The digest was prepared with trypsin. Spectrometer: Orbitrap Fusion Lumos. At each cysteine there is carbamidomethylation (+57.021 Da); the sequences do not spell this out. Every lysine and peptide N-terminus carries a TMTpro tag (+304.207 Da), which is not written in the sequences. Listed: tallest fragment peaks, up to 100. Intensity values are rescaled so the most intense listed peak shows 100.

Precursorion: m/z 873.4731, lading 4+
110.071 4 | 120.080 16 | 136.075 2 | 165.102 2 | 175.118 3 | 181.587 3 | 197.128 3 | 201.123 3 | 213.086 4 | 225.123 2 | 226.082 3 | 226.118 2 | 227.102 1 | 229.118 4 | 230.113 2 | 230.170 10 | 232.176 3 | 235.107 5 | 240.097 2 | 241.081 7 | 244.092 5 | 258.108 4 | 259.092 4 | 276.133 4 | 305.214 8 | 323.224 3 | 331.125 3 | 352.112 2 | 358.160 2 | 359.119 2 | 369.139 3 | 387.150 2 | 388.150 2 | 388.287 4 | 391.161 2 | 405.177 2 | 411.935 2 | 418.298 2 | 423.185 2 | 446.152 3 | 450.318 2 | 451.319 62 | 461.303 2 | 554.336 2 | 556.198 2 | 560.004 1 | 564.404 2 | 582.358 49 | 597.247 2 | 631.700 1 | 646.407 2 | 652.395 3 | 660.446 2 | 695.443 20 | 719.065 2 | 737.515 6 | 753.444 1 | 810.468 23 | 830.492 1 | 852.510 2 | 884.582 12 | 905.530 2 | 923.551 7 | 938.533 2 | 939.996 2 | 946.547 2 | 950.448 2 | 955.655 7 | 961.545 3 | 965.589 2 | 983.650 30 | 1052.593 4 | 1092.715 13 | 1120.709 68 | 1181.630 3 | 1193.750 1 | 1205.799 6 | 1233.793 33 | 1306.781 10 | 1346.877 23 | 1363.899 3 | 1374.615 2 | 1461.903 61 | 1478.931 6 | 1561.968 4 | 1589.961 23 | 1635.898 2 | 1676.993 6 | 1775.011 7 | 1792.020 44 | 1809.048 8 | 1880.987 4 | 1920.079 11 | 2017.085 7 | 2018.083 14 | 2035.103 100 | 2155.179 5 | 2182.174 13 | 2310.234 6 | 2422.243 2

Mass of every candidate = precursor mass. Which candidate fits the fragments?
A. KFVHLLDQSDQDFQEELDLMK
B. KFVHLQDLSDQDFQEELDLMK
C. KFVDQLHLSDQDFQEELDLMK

A, which is KFVHLLDQSDQDFQEELDLMK.

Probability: 99%
Fragment assignments:
- b12, 2035.10
- b4, 1120.71
- y1, 451.32
- b7, 1461.90
- y2, 582.36
- b10, 1792.02
- b5, 1233.79
- b3, 983.65
- b8, 1589.96
- y4, 810.47
- b6, 1346.88
- y3, 695.44
- immonium F, 120.08
- b12-17, 2018.08
- b13, 2182.17
- a4, 1092.72
- b2, 884.58
- b11, 1920.08
- cleaved tag, 305.21
- int EE-18, 241.08
- y5, 923.55
- b12-18, 2017.09
- a3, 955.66
- b1, 737.52
- b9, 1676.99
- a5, 1205.80
- b14, 2310.23
- int DQ, 244.09
- int QE, 258.11
- a8, 1561.97
- immonium H, 110.07
- int EE, 259.09
- int FQ, 276.13
- y6, 1052.59
- int LD, 229.12
- int LD-28, 201.12
- y7, 1181.63
- int QEE-18, 369.14
- int DQSD, 446.15
- int DQS, 331.13
- b15-17, 2422.24
- int FQE, 405.18
- int QDF, 391.16
- int QE-28, 230.11
- b5^3, 411.94
- int DQD, 359.12
- int ELD, 358.16
- int QEE, 387.15
- int QE-18, 240.10
- b9-17^2, 830.49